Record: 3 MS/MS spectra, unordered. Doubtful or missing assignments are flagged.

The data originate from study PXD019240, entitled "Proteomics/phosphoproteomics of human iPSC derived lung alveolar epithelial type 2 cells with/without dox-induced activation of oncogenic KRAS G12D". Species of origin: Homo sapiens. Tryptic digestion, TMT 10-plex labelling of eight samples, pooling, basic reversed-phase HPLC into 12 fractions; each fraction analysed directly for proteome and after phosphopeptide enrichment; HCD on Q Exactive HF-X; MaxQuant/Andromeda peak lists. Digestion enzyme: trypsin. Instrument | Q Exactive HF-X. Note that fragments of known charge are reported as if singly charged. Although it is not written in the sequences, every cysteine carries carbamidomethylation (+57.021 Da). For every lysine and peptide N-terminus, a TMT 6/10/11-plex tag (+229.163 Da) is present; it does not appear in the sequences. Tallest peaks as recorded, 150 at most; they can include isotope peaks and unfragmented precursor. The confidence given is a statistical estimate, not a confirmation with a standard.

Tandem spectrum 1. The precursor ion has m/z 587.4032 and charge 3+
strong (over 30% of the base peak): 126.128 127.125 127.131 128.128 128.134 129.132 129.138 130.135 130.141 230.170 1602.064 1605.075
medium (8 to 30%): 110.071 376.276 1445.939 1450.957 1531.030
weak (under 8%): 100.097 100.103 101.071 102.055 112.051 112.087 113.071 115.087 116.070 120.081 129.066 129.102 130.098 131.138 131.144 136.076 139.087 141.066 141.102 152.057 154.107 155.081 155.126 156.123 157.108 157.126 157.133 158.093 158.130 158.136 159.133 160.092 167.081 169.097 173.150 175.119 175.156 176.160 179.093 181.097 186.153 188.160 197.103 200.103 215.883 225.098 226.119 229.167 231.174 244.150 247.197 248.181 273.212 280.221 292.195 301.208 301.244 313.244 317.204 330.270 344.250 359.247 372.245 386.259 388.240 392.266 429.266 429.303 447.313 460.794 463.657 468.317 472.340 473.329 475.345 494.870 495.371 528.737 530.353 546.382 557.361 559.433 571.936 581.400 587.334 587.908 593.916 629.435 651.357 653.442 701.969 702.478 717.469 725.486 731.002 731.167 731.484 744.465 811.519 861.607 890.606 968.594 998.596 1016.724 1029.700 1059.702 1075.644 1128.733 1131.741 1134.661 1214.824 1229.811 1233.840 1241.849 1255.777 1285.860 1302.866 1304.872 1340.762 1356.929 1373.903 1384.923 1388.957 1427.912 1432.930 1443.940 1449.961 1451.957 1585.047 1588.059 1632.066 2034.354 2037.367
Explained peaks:
376.276  y_1
475.345  y_2
546.382  y_3
1388.957  y_7
463.657  y_7^3+
301.208  b_1
372.245  b_2
429.266  b_3
1214.824  b_6
1285.860  b_7
1384.923  b_8
359.247  y_1-NH3
273.212  a_1
344.250  a_2
1356.929  a_8
581.400  parent-H2O^3+
230.170  tag ion
126.128  tag reporter
127.125  tag reporter
127.131  tag reporter
128.128  tag reporter
128.134  tag reporter
129.132  tag reporter
129.138  tag reporter
130.135  tag reporter
130.141  tag reporter
131.138  tag reporter
131.144  tag reporter
231.174  tag ion iso1
Best match: AAGAKKAVK
Conf.: high
PTMs: only the fixed ones
Formula: C69[13C]16H150N16[15N]4O18

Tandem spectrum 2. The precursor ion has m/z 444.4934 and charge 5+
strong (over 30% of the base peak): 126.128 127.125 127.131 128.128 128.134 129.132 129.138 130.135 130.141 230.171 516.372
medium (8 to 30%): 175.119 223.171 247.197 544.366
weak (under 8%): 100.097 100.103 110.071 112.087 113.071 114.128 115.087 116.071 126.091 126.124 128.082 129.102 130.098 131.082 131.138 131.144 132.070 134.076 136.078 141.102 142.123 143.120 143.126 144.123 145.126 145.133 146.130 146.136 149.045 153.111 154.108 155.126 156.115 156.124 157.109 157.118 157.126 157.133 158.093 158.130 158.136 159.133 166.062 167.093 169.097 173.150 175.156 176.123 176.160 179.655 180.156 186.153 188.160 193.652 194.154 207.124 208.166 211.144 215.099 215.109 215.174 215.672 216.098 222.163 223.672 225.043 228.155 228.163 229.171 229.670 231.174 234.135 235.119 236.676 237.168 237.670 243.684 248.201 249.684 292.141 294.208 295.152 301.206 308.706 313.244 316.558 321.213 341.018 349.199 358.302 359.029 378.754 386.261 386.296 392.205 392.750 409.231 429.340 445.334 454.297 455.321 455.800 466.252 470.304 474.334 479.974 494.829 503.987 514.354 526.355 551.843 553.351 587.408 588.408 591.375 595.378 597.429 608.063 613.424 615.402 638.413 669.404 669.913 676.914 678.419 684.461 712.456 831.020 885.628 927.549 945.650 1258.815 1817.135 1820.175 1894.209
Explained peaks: none made
Best match: unknown

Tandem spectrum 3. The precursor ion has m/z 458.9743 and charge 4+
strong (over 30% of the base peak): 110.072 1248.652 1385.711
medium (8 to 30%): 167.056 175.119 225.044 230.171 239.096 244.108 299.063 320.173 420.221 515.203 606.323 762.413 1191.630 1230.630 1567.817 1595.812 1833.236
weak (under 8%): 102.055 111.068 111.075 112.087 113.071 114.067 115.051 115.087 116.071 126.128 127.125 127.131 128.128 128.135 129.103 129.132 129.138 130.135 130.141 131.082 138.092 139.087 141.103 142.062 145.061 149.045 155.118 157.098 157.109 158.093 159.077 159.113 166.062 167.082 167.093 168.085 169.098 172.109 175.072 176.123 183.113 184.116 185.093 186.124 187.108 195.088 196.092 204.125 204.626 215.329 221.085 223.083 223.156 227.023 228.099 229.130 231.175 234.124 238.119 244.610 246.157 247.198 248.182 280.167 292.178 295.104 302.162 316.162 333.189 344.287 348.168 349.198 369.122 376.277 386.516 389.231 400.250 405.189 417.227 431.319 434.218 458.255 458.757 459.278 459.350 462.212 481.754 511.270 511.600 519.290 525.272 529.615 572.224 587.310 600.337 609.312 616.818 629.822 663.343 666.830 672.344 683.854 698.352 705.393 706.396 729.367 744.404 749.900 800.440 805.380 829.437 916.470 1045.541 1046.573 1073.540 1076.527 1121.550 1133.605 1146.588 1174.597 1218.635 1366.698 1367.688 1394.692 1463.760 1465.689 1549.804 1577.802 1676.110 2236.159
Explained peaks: none made
Best match: unknown